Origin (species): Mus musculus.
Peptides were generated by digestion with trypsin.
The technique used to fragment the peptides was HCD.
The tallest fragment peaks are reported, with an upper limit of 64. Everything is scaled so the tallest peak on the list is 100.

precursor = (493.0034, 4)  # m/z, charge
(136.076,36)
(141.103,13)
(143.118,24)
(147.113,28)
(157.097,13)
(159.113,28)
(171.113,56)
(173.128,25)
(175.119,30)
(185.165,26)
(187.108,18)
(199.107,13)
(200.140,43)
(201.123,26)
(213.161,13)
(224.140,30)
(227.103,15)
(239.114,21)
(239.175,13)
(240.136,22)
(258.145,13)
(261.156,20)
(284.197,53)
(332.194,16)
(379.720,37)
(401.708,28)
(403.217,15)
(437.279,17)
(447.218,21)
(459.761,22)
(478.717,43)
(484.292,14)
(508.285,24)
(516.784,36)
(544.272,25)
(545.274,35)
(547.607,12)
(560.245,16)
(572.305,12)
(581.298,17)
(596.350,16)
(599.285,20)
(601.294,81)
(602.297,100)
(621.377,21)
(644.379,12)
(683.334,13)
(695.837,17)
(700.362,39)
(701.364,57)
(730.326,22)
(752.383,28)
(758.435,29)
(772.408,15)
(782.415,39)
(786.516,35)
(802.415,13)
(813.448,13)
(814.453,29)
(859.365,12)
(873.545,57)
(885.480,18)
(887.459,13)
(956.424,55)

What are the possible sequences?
{"NLTHIDDQNLRPYQGGK": "99%"}

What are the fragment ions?
ion	m/z
imm. Y	136.076
y(1)	147.113
y(2)-NH3	187.108
a(2)	200.140
y(3)	261.156
y(7)^2	403.217
y(8)^2	459.761
y(9)^2	516.784
y(14)^3	547.607
y(10)-NH3^2	572.305
y(15)^3	581.298
y(12)^2	695.837
b(12)-H2O^2	700.362
y(13)^2	752.383

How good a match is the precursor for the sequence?
Calculated m/z 493.0026 implies an error of +1.6 ppm.

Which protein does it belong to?
Galactose-3-O-sulfotransferase 2 (Gal3st2, Q6XQH0), residues 326 to 342; the same sequence is also encoded elsewhere (other genes: 2).

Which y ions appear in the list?
y1, y3, y7, y8, y9, y12, y13, y14 and y15.

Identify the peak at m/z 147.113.
That's y(1) at m/z 147.113, in other words the last residue (K), charge 1+.